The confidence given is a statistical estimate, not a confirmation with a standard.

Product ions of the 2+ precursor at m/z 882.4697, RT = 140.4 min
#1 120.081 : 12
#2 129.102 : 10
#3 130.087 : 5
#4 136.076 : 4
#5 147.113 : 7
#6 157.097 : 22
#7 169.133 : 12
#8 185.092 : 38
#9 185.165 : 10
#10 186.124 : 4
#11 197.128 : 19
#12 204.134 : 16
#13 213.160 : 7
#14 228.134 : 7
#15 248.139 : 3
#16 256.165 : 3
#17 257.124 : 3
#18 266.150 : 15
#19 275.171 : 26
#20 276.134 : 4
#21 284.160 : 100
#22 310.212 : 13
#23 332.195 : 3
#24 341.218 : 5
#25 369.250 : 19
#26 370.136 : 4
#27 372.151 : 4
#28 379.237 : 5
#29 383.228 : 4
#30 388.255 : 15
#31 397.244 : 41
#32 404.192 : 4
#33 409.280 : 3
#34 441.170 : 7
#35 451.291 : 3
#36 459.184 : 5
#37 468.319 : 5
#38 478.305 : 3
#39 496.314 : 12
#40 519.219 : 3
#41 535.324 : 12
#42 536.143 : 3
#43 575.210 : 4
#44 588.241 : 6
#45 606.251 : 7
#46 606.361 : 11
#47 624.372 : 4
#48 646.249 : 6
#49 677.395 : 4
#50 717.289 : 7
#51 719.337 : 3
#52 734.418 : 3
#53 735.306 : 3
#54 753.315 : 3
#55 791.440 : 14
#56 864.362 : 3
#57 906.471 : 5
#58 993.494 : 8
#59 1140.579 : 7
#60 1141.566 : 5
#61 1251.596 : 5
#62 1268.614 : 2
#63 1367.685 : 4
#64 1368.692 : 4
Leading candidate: SPVIVQFSN(+0.98)GGAAFIAGK
Assignment confidence: very strong, 99%
Molecular formula: C81H126N20O24
Theoretical neutral mass: 1762.9254 Da
Share of listed intensity explained: 85%
Backbone bonds with an ion: 16 of 17
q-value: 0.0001
Observed mass: 1762.925 Da
Assignments: 147.113: y(1) | 204.134: y(2) | 275.171: y(3) | 388.255: y(4) | 535.324: y(5) | 606.361: y(6) | 677.395: y(7) | 734.418: y(8) | 791.440: y(9) | 906.471: y(10) | 993.494: y(11) | 1367.685: y(14) | 185.092: b(2) | 284.160: b(3) | 397.244: b(4) | 496.314: b(5) | 624.372: b(6) | 129.102: y(1)-18 | 130.087: y(1)-17 | 186.124: y(2)-18 | 1251.596: y(13)-17 | 266.150: b(3)-18 | 379.237: b(4)-18 | 478.305: b(5)-18 | 157.097: a(2) | 256.165: a(3) | 369.250: a(4) | 468.319: a(5) | 169.133: int PV-28 | 185.165: int VI-28 | 197.128: int PV | 213.160: int VI | 228.134: int VQ | 248.139: int QF-28 | 257.124: int GGAA | 276.134: int QF | 310.212: int PVI | 332.195: int AFI | 341.218: int IVQ | 409.280: int PVIV | 120.081: immonium F | 1368.692: y(14) isotope

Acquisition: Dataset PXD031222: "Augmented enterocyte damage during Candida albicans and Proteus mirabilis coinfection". Organisms in this study: Candida albicans and Proteus mirabilis HI4320. The sample: strain: HI4320; medium: KBM cell culture medium; treatment: none (unconditioned medium); time: 5 h. Peptides were generated by digestion with trypsin. The spectra were recorded on Q Exactive HF.